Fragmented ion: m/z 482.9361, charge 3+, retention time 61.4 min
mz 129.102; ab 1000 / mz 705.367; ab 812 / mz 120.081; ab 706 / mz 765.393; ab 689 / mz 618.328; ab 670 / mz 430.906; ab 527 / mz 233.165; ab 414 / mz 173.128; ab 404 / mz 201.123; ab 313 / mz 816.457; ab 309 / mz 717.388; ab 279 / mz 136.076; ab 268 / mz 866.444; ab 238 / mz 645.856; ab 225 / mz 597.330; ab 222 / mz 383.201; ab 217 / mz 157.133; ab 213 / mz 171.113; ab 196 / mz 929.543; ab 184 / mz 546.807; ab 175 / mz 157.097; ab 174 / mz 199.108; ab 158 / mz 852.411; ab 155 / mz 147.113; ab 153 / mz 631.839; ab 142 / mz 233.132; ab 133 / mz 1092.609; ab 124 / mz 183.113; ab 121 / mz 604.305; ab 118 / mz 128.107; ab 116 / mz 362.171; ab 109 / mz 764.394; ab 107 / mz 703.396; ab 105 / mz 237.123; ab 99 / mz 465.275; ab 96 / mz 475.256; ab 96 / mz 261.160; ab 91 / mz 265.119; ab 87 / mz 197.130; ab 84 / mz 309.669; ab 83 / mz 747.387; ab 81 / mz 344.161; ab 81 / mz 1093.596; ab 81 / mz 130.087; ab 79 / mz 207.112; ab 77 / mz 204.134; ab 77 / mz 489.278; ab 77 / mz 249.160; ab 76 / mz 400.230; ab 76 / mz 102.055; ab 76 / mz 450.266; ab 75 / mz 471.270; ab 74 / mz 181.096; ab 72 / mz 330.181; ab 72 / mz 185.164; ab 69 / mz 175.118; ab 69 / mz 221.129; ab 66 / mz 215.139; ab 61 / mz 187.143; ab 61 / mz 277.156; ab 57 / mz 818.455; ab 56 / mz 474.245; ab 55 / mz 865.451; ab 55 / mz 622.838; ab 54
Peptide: GVPTYLVLDREGK, high
Elemental formula: C65H107N17O20 | Theoretical neutral mass: 1445.7878 Da | Matched intensity: 37% | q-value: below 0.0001 | Measured neutral mass: 1445.786 Da | Order taken from the database: G1-V2, R10-E11
Ions assigned:
129.102: a(2)
430.906: y(11)^3
816.457: y(7)
717.388: y(6)
136.076: immonium Y
645.856: y(11)^2
597.330: y(10)^2
929.543: y(8)
546.807: y(9)^2
157.097: b(2)
147.113: y(1)
1092.609: y(9)
604.305: y(5)
362.171: int(PTY)
465.275: y(8)^2
475.256: int(PTYL)
344.161: int(PTY-18)
130.087: y(1)-17
204.134: y(2)
489.278: y(4)
102.055: immonium E
471.270: y(4)-18

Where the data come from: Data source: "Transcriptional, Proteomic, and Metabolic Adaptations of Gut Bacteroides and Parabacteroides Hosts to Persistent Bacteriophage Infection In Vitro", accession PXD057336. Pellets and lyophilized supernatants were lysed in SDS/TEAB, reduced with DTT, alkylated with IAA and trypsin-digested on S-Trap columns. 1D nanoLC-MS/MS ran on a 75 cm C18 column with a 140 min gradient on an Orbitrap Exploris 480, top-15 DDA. Enzyme used for proteolysis: trypsin. Note that the data were acquired on Orbitrap Exploris 480 with HCD fragmentation.